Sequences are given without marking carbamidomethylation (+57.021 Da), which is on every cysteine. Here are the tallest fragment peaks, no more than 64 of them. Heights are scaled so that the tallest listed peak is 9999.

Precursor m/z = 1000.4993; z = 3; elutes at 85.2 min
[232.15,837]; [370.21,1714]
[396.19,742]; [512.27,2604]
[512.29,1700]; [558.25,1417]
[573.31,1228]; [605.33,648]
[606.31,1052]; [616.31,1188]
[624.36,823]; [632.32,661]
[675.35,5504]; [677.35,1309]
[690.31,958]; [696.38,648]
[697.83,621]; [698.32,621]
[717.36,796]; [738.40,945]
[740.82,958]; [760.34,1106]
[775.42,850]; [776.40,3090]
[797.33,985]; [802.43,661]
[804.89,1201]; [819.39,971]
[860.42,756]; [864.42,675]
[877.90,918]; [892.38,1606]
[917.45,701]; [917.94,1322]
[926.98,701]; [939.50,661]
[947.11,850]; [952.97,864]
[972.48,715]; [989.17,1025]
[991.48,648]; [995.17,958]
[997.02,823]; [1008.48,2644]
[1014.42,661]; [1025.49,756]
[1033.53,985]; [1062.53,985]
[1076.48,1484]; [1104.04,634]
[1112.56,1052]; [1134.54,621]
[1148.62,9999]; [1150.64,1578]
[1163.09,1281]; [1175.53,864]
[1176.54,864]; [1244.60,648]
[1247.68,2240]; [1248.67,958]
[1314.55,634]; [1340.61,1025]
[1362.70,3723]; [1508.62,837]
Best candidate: AAVQAAYTTMWNSQIDVPLYIGSEEIK via the M+1 peak
Conf.: 0.60
Not ruled out: AAVQAAYTTMWN(deam)SQIDVPLYIGSEEIK (0.15); AAVQAAYTTMWNSQ(deam)IDVPLYIGSEEIK (0.10)
Protein match: L-glutamate gamma-semialdehyde dehydrogenase (SAMN05444388_101152, A0A1M5FX64)
Residues: 27-53
Assigned peaks for the first candidate: b4 (370.21), b6 (512.29), y11²⁺ (624.36), b7 (675.35), y13²⁺ (738.40), y7 (775.42), b8 (776.40), y14²⁺ (802.43), b9-NH3 (860.42), b10 (1008.48), y10 (1148.62), b11-H2O (1176.54), y11 (1247.68), y12 (1362.70)

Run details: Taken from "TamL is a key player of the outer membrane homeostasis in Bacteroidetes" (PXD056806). This one is from Flavobacterium johnsoniae. Experimental condition: medium: CYE medium. Digestion protease: trypsin. Spectrometer: timsTOF Pro.